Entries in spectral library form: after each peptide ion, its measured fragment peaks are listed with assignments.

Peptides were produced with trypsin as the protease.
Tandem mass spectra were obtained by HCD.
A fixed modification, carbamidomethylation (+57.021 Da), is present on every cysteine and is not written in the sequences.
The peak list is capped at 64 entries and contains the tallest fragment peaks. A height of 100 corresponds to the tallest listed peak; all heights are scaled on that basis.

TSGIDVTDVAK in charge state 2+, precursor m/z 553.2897
143.081 15
143.118 26 int GI-28
145.060 4 int SG
147.112 16 y(1)
157.097 12
161.079 3
161.092 53 a(2)
171.076 17 b(2)-18
171.112 4 int GI
175.107 18
183.113 3
185.092 6
187.107 14 int DV-28
189.087 33 b(2)
201.122 5 y(2)-17
203.102 13
215.103 11 int DV
217.081 4 int TD
218.150 17 y(2)
228.098 39 b(3)-18
244.133 2
246.108 30 b(3)
258.144 3 y(5)-18^2+
260.197 4
267.149 5 y(5)^2+
286.138 11 int GID
288.656 3
295.144 5
298.139 3 int DVT-18
300.119 6
316.150 16 int DVT
317.158 3
317.219 22 y(3)
318.130 11
331.198 14
340.147 3
340.357 3
355.161 11
373.172 13 int SGID
395.231 4
413.240 19
430.265 23
431.177 22 int DVTD
432.246 13 y(4)
456.207 4 b(5)-18
460.827 3
474.221 3 b(5)
530.250 6
533.296 31 y(5)
583.278 5
586.354 5
587.273 4
587.357 5
601.286 7
632.361 26 y(6)
687.402 17
747.386 100 y(7)
786.473 4
787.481 4
860.472 14 y(8)
901.496 5
902.505 17
917.491 62 y(9)
1004.534 10 y(10)
Est. probability: 0.99

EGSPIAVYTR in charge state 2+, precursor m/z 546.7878
147.113 9
157.096 2 int SP-28
169.060 6 b(2)-18
173.128 51
175.119 10 y(1)
183.113 10
183.149 32 int PI-28
185.091 3 int SP
187.071 3 b(2)
201.123 25
211.143 9 int PI
228.097 3
229.118 2
235.107 11
245.076 2
256.092 6 b(3)-18
257.139 3
258.144 5
259.141 2 y(2)-17
263.102 5
276.158 7
280.166 6
282.181 10 int PIA
307.138 4
325.151 5
335.135 3
353.146 9 b(4)-18
389.239 6
406.092 3
410.239 17 y(7)^2+
422.204 3 y(3)-17
433.241 9
438.233 10
439.229 38 y(3)
444.751 3 y(8)-18^2+
466.230 7 b(5)-18
519.176 2
532.241 2
537.264 5 b(6)-18
538.296 22 y(4)
550.254 9
571.295 15
576.276 2
609.335 100 y(5)
615.337 2
665.278 14
702.343 2
718.822 2
722.419 26 y(6)
728.413 3
732.397 2
733.420 2
738.351 2
776.312 9
794.321 31
807.441 2
819.471 33 y(7)
831.374 2
893.390 49
895.422 2
906.510 2 y(8)
954.497 3
994.435 27
1004.425 2
Est. probability: 0.99

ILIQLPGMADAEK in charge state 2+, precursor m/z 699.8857
147.112 5 y(1)
155.081 1 int PG
175.118 3
197.128 3
199.180 31 a(2)
201.123 3
214.155 6 int IQ-28
216.098 4
225.123 4
227.175 47 b(2)
229.117 1
242.150 30 int IQ
258.146 1 y(2)-18
269.124 4
286.122 3 int PGM
287.135 5
295.237 5
340.259 9 b(3)
347.192 6 y(3)
355.233 24 int LIQ
357.159 4 int PGMA
357.286 2
383.230 1
400.217 2
409.690 4 y(8)^2+
422.240 3
426.179 6
440.324 3 a(4)
454.178 3
462.216 6 y(4)
463.227 2
468.319 13 b(4)
472.185 12 int PGMAD
533.257 5 y(5)
536.376 1
543.221 3 int PGMADA
553.413 1
608.316 3
636.346 1
664.298 4 y(6)
672.264 10
721.312 7 y(7)
722.325 3
736.396 1
737.404 2
761.389 4
785.356 2
800.365 5 y(8)-18
801.358 3 y(8)-17
818.240 1
818.369 100 y(8)
819.523 2
874.471 1
878.449 1
883.467 1
884.471 8
913.441 2 y(9)-18
931.455 19 y(9)
997.559 4
1041.502 4 y(10)-18
1042.486 13 y(10)-17
1059.507 6 y(10)
1111.653 2
1172.599 9 y(11)
Est. probability: 0.99

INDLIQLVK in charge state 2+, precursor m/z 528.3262
143.118 51
147.113 38 y(1)
159.092 15
159.113 17
170.060 18
171.113 8
173.128 14
175.119 17
183.112 32
183.186 9
187.087 7
197.127 8
200.141 7 a(2)
201.123 13
211.107 8 b(2)-17
213.139 7
215.138 10
225.121 7
228.134 27 b(2)
229.117 12
230.077 8
231.113 9
241.132 29
242.150 44
243.096 7
245.127 8
246.181 17 y(2)
258.161 83
269.129 7
329.144 8
341.219 10 int QLV
342.204 10 int DLI
343.162 100 b(3)
343.201 10
355.235 36 int LIQ
359.265 12 y(3)
371.239 8
380.155 70
400.200 8
404.244 7
411.225 42
439.215 9 b(4)-17
447.093 7
451.397 8
470.303 13 y(4)-17
479.220 13
487.326 36 y(4)
491.241 7
505.741 7
511.219 13
557.345 11
558.341 8
563.334 10
583.353 10
600.412 48 y(5)
662.302 8
667.316 14
713.495 16 y(6)
779.414 10
828.522 73 y(7)
848.476 11
868.761 10
923.440 9
942.568 73 y(8)
Est. probability: 0.99